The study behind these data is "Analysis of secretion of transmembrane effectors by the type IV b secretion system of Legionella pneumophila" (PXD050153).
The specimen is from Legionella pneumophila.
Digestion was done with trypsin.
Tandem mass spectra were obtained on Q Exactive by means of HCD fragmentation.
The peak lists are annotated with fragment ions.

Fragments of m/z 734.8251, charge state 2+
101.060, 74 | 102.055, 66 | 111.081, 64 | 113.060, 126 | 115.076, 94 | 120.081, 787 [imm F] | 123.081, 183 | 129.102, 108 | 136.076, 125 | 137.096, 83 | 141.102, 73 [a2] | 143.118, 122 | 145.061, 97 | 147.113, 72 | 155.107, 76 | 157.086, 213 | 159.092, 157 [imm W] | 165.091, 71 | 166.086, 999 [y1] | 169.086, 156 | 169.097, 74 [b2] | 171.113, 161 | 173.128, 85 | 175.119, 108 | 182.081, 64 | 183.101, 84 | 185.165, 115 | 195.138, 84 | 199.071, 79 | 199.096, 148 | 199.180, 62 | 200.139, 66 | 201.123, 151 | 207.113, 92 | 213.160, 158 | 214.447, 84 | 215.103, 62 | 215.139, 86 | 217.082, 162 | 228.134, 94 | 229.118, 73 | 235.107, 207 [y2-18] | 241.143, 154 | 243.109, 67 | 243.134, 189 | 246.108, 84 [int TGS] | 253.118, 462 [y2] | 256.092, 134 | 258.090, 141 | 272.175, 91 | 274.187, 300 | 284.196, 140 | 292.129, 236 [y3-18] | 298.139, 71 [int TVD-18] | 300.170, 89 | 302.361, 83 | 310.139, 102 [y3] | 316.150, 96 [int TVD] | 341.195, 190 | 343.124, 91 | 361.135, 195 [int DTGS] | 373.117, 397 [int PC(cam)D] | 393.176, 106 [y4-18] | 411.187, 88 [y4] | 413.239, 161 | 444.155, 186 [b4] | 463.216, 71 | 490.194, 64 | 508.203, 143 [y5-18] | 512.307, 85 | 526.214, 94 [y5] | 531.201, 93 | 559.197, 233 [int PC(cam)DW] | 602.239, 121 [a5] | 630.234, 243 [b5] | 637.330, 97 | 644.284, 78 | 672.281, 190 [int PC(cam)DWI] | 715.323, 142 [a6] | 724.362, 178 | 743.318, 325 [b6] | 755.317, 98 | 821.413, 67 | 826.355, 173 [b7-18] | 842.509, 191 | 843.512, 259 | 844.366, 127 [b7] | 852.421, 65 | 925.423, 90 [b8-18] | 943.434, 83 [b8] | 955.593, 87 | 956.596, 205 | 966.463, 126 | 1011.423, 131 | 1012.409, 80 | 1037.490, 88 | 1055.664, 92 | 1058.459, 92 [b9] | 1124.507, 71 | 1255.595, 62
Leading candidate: APC(cam)DWITVDTGSF
Assignment confidence: 0.99
Mods: carbamidomethylation on C3; Molecular formula: C65H93N15O22S; Monoisotopic mass: 1467.6340 Da; Explained intensity: 45%; Protein: Small ribosomal subunit protein uS4 (rpsD, Q5ZYL9); Position in protein: 166-178; Organism: Legionella pneumophila; Cleavage: one end was not made by the enzyme